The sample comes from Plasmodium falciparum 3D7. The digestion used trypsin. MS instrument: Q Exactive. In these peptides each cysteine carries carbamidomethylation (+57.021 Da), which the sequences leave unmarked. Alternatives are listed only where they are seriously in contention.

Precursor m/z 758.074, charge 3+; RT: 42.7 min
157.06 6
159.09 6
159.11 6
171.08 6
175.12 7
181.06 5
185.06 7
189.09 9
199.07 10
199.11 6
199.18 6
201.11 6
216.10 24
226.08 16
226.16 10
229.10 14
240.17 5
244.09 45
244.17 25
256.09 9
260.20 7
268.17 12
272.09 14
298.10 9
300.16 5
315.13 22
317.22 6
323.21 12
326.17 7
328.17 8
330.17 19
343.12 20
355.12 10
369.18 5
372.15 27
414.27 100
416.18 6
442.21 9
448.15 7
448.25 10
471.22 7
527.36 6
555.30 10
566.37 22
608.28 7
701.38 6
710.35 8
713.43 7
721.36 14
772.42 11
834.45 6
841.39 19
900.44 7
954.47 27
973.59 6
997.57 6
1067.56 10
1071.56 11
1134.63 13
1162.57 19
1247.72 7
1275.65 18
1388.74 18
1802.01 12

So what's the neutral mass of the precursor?
The neutral mass is 2271.200 Da, from (m/z − 1.00728) × 3.

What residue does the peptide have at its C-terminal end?
K, that is, lysine.

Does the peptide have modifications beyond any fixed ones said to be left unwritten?
No reportable modification.

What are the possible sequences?
NEAGVPMVNLLHNENIIPGIK (prob. 99%)

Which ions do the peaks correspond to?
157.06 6 ?
159.09 6 ?
159.11 6 y3²⁺
171.08 6 ?
175.12 7 ?
181.06 5 ?
185.06 7 ?
189.09 9 ?
199.07 10 ?
199.11 6 ?
199.18 6 ?
201.11 6 PM-CO internal
216.10 24 a2
226.08 16 b2-H2O
226.16 10 ?
229.10 14 PM internal
240.17 5 ?
244.09 45 b2
244.17 25 ?
256.09 9 ?
260.20 7 y2
268.17 12 IPG internal
272.09 14 ?
298.10 9 b3-NH3
300.16 5 ?
315.13 22 b3
317.22 6 y3
323.21 12 ?
326.17 7 ?
328.17 8 VPM internal
330.17 19 ?
343.12 20 ?
355.12 10 b4-NH3
369.18 5 ?
372.15 27 b4
414.27 100 y4
416.18 6 ?
442.21 9 PMVN internal
448.15 7 ?
448.25 10 ?
471.22 7 b5
527.36 6 y5
555.30 10 PMVNL internal
566.37 22 ?
608.28 7 ?
701.38 6 ?
710.35 8 ?
713.43 7 ?
721.36 14 ?
772.42 11 ?
834.45 6 ?
841.39 19 ?
900.44 7 ?
954.47 27 ?
973.59 6 ?
997.57 6 y9
1067.56 10 ?
1071.56 11 ?
1134.63 13 y10
1162.57 19 ?
1247.72 7 y11
1275.65 18 b12
1388.74 18 ?
1802.01 12 y16

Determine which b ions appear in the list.
b2, b3, b4, b5 and b12.

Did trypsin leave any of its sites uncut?
No, none.

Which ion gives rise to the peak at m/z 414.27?
At m/z 414.27 the ion is y4, which denotes the last 4 residues (PGIK), charge 1+.